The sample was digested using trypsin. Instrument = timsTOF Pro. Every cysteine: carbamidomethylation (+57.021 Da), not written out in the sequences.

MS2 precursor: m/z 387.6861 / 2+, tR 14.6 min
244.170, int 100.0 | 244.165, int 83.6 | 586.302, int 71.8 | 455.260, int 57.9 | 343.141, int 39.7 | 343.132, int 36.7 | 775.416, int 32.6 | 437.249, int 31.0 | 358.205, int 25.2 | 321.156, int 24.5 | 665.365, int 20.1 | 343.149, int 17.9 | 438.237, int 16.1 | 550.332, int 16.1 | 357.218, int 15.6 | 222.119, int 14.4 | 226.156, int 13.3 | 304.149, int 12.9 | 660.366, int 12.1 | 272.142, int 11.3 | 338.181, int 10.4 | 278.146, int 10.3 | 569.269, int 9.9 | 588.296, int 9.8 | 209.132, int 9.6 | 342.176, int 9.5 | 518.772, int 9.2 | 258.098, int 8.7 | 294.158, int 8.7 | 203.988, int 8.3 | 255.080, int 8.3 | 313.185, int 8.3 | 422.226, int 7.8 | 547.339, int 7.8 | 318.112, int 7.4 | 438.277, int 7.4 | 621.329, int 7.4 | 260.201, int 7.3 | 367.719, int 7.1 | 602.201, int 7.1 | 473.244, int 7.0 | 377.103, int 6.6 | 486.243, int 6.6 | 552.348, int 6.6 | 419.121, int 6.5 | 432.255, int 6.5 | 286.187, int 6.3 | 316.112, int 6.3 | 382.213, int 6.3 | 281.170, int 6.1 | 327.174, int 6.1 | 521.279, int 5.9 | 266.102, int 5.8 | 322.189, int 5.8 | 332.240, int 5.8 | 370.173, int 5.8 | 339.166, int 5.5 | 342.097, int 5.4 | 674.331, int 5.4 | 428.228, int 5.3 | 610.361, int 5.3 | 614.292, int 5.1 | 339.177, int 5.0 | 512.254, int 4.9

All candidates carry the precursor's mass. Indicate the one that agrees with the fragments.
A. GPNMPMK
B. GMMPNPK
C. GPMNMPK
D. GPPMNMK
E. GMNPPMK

Best fit: B

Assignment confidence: 95%
Identified fragments: 226.16 y2-H2O, 244.17 y2, 343.14 int(MPN), 358.21 y3, 437.25 y4-H2O, 438.24 y4-NH3, 455.26 y4, 569.27 y5-NH3, 586.30 y5